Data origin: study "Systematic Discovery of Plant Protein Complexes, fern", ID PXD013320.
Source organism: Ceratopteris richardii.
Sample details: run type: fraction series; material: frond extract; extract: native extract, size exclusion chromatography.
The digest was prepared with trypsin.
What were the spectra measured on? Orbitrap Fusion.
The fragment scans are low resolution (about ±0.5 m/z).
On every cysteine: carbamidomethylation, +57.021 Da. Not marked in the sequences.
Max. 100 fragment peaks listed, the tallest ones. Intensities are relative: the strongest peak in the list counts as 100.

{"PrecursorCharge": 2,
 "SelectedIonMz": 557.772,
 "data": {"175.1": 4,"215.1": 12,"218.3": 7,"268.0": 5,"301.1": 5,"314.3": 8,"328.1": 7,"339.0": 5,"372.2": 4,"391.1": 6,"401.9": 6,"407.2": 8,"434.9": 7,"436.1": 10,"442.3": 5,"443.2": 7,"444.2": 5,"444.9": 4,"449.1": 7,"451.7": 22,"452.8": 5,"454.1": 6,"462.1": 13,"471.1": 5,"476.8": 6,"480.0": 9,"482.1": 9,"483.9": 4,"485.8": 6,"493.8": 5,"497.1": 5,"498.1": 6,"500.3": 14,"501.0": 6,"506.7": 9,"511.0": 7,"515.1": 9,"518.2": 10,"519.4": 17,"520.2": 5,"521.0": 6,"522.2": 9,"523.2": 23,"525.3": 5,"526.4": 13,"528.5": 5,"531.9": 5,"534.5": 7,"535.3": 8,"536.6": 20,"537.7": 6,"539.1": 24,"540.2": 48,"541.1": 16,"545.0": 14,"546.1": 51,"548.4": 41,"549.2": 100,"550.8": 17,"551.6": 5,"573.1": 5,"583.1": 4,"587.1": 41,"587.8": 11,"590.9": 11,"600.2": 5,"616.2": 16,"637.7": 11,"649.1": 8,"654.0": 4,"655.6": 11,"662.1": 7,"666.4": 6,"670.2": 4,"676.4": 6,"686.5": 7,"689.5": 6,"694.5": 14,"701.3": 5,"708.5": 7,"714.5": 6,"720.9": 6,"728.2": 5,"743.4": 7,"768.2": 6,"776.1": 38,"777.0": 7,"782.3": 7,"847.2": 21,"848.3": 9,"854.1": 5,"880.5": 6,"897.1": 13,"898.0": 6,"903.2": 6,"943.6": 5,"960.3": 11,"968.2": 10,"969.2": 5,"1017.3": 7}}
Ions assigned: y4 = 462.1, y5 +E = 590.9, y6 +A = 662.1, y7 +N = 776.1, y8 +A = 847.2, y9 +L = 960.3, y10 +G = 1017.3, b3 +PGL = 268.0, b4 +A = 339.0, b8 = 768.2, b9 +E = 897.1, b10 +A = 968.2, y5-H2O = 573.1, b5-NH3 = 436.1, precursor-H2O++ = 548.4, y7 isotope = 777.0, y8 isotope = 848.3, b9 isotope = 898.0, b10 isotope = 969.2
First choice: PGLANAEDEAK
Probability: 99%
Not ruled out: nothing close
Modifications: none
Calculated monoisotopic mass: 1113.5302 Da
Explained intensity: 21%
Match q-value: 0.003
Source protein: glutamine--tRNA ligase (KP509_04G104900, A0A8T2UVX2)
Position in protein: 22-32
Precursor neutral mass: 1113.529 Da
Termini: one end was not made by the enzyme
Residues whose order the peaks leave open: none